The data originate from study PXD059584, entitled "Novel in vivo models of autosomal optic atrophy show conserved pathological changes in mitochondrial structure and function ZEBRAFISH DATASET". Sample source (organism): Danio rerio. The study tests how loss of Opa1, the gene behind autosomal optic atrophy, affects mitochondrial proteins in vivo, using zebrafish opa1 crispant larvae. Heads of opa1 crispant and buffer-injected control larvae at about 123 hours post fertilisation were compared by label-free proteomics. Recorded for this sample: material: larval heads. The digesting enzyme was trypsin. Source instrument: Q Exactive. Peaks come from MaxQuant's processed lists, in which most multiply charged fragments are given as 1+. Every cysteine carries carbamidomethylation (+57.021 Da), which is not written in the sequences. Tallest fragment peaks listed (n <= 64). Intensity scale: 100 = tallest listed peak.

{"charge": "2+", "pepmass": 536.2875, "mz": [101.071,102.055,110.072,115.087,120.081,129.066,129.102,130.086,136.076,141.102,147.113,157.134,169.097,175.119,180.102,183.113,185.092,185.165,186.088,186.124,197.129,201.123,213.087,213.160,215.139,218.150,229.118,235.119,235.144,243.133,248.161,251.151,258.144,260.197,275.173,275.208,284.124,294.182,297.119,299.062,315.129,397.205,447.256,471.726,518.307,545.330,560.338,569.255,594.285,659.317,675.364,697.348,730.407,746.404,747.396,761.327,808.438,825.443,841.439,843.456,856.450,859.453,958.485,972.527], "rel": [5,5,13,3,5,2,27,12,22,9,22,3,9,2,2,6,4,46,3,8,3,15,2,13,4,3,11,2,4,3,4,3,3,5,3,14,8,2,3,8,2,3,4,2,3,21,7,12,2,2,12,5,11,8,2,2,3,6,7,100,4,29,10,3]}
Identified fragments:
m/z 147.113: y1+
m/z 275.208: y2+
m/z 447.256: y4+
m/z 560.338: y5+
m/z 675.364: y6+
m/z 746.404: y7+
m/z 843.456: y8+
m/z 958.485: y9+
m/z 229.118: b2+
m/z 397.205: b4+
m/z 129.102: y1-H2O+
m/z 130.086: y1-NH3+
m/z 825.443: y8-H2O+
m/z 201.123: a2+
m/z 284.124: internal DPA
m/z 569.255: internal PADLGD
Best match: IDPADLGDKK
Posterior probability: 99%
PTMs: none; Chemical formula: C46H78N12O17; Theoretical neutral mass: 1070.5608 Da; Precursor error: -0.3 ppm; Matched intensity: 46%; Bonds covered: 8 of 9; Precursor neutral mass: 1070.560 Da; Stretches of unproven order: G7-D8